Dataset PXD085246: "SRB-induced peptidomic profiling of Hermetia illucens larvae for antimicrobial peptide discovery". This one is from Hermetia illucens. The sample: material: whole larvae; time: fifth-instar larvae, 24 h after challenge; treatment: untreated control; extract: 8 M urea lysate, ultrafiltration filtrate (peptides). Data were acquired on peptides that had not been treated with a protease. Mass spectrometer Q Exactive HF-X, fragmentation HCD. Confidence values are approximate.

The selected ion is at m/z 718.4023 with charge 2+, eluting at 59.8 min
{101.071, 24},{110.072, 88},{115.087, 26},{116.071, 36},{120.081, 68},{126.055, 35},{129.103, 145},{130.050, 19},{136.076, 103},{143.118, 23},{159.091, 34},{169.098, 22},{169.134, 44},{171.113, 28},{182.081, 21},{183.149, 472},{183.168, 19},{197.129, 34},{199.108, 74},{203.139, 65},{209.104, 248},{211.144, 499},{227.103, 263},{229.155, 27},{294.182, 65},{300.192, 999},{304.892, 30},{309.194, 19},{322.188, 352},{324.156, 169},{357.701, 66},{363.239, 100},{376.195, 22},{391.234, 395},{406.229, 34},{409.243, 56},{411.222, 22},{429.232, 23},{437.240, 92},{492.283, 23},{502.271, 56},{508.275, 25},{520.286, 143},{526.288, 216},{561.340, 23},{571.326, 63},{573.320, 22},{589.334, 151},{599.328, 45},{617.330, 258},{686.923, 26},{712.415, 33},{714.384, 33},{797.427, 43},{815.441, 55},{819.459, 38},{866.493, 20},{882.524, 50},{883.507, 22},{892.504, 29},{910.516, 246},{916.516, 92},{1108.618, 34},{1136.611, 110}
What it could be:
1) AHIPTPPPVPEPIA	99%
Monoisotopic mass: 1434.7871 Da
Share of listed intensity explained: 82%
Bonds covered: 10 of 13
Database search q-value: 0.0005
Protein match: Uncharacterized protein (HERILL_LOCUS120, A0A7R8U9M4)
Protein positions: 101-114
Observed mass: 1434.790 Da
Residues the ladder does not order: A1-H2, P4-T5, I13-A14
Peak assignments: 110.07 immonium H; 169.13 int PV-CO; 171.11 int PT-CO; 183.15 int IP-CO; 197.13 int PV; 199.11 int PT; 203.14 y2+; 209.10 b2+; 211.14 int IP; 227.10 int PE; 294.18 int PPV; 300.19 y3+; 322.19 b3+; 324.16 int PEP; 357.70 b7++; 391.23 int PPPV; 406.23 b8++; 409.24 int IPTP; 411.22 y4-H2O+; 429.23 y4+; 437.24 int PEPI; 508.28 y5-H2O+; 520.29 b5+; 526.29 y5+; 589.33 int PTPPPV; 599.33 b6-H2O+; 617.33 int PPPVPE; 819.46 y8+; 882.52 a9+; 892.50 b9-H2O+; 910.52 b9+; 916.52 y9+; 1108.62 a11+; 1136.61 b11+